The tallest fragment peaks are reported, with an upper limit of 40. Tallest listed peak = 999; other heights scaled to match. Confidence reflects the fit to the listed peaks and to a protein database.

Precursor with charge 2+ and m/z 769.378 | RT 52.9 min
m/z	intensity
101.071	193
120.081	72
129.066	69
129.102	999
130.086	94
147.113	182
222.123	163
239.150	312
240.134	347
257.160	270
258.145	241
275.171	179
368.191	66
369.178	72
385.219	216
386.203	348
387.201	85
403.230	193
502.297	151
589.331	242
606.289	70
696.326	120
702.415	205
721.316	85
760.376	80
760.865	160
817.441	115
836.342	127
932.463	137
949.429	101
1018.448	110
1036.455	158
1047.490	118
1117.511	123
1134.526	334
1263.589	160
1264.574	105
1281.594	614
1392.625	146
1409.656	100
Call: KQFSDDDLSVQQK [99%]
Mods: none | Backbone bonds with an ion: 12 of 12 | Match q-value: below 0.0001
Fragment assignments: 101.071 (immonium Q), 120.081 (immonium F), 129.102 (y1-H2O), 130.086 (y1-NH3), 147.113 (y1), 239.150 (b2-H2O), 240.134 (b2-NH3), 257.160 (b2), 258.145 (y2-NH3), 275.171 (y2), 385.219 (y3-H2O), 386.203 (y3-NH3), 387.201 (b3-NH3), 403.230 (y3), 502.297 (y4), 589.331 (y5), 606.289 (b5), 696.326 (b12^2), 702.415 (y6), 721.316 (b6), 760.376 (p-H2O^2), 760.865 (p-NH3^2), 817.441 (y7), 836.342 (b7), 932.463 (y8), 949.429 (b8), 1018.448 (b9-H2O), 1036.455 (b9), 1047.490 (y9), 1117.511 (b10-H2O), 1134.526 (y10), 1263.589 (b11), 1264.574 (y11-NH3), 1281.594 (y11), 1392.625 (y12-NH3), 1409.656 (y12)

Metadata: Species: Mus musculus. Conditions of this sample: genotype: wild type; material: bladder; extract: integral membrane fraction (carbonate-extracted); time: adult. Proteins were proteolysed with trypsin.